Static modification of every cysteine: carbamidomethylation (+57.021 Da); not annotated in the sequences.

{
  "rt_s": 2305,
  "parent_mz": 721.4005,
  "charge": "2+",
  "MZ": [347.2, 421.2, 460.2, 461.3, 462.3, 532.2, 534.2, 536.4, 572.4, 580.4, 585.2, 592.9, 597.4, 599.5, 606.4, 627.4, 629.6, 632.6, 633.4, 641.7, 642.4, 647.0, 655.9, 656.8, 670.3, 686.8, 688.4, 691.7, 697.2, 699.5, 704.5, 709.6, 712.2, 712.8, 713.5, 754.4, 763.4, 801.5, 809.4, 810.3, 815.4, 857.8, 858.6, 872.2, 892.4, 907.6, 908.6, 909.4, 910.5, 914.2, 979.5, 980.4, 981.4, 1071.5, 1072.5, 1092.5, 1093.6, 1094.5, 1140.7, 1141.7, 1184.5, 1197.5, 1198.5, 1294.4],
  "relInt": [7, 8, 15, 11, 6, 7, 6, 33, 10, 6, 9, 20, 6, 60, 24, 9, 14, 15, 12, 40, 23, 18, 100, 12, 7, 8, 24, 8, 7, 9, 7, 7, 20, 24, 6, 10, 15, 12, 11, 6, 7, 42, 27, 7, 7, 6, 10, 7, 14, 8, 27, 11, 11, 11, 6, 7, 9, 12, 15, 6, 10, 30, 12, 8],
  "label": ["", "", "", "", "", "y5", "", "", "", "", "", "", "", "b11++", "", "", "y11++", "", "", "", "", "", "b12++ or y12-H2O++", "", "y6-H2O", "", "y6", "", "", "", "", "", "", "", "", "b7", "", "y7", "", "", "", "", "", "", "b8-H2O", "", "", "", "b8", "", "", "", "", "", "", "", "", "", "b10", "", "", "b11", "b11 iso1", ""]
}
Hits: {"LAVDELLRDDGLL": "99%"}
PTMs: none
Calculated mass: 1440.7824 Da
Precursor error: +2.8 ppm
Explained intensity: 33%
Bonds covered: 6 of 12
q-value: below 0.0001
Neutral mass: 1440.786 Da
Order not fixed by the main ion series: L1-A2, V3-L6

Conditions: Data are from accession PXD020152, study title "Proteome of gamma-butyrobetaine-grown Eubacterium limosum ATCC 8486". The sample was obtained from Eubacterium limosum. Sample conditions: strain: ATCC 8486; genome: CP019962.1; material: cells; treatment: gamma-butyrobetaine as growth substrate; dose: 50 mM; medium: defined anaerobic low salt medium. Protein cleavage by trypsin. Acquisition was done on Orbitrap Fusion. The fragment scans are low resolution (about ±0.5 m/z).